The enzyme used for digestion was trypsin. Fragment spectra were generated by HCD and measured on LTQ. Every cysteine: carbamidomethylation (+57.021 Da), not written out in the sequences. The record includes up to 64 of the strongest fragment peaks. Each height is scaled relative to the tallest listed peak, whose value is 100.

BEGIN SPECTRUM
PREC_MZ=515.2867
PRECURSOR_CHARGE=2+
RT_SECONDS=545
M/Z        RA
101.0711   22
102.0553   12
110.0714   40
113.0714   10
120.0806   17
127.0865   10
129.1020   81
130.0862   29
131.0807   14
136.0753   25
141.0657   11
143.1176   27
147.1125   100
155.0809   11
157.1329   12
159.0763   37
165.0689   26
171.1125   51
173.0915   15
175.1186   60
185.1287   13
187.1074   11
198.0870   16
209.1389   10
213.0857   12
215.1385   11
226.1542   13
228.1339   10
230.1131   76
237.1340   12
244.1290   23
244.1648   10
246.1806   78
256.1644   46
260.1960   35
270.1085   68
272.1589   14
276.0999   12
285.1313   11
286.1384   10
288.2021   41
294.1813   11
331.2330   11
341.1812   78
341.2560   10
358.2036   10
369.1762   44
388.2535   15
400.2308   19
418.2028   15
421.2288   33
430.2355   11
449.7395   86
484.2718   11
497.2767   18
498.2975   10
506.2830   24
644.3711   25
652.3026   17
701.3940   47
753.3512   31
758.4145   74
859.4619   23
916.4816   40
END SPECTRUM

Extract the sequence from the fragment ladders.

The neutral mass is 1028.559 Da for the 2+ precursor at m/z 515.2867.

From a start of water plus a proton (19.018), the y ions read from the C-terminal end:
y1 147.1125: +128.0947 = K
y2 260.1960: +113.0835 = L/I
y3 388.2535: +128.0575 = Q
y 644.3711: +256.1176 = tentatively Q + Q
y 701.3940: +57.0229 = G
y 758.4145: +57.0205 = G
y 859.4619: +101.0474 = T
y 916.4816: +57.0197 = G
Going from the last y ion to the whole peptide (MH+): 113.08 = L/I

From a start of one proton (1.007), the b ions read from the N-terminal end:
b2 171.1125: +170.1052 = maybe A + V, or G + L/I; order not shown
b3 272.1589: +101.0464 = T

Partial sequence: LGTGG(256.1176 Da)QLK. Leu and Ile weigh the same, so both are written L.

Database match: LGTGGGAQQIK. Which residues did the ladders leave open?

Gap 256.1176 -> GAQ (256.117)
Whole peptide: calculated 1028.561 Da, measured 1028.559.

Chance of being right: 99%
Explained peaks: y(1) 147.1125; y(2) 260.1960; y(3) 388.2535; y(5)^2+ 294.1813; y(6) 644.3711; y(7) 701.3940; y(8) 758.4145; y(9) 859.4619; y(9)^2+ 430.2355; y(10) 916.4816; b(2) 171.1125; b(3) 272.1589; y(1)-H2O 129.1020; y(1)-NH3 130.0862; y(9)-H2O^2+ 421.2288; y(10)-H2O^2+ 449.7395; b(9)-NH3 753.3512; a(2) 143.1176; a(3) 244.1648; prec-H2O^2+ 506.2830; Imm-Q 101.0711